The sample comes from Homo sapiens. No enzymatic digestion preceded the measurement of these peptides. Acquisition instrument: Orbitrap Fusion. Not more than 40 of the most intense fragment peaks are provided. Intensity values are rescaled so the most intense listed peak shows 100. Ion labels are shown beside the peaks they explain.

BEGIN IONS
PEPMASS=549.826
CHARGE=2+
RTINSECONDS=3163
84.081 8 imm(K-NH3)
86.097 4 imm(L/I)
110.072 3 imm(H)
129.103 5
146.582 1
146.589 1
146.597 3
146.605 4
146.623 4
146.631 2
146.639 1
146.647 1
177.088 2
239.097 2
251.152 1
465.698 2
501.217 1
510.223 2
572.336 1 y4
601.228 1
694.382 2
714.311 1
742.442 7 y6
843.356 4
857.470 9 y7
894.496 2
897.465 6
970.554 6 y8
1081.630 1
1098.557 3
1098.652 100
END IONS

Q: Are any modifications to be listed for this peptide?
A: No modification to report.

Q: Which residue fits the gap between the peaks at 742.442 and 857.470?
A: The separation is 115.028, consistent with aspartate (D) at residue mass 115.027.

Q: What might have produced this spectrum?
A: KLDGLIHRF, probability 99%

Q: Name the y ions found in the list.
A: y4, y6, y7 and y8.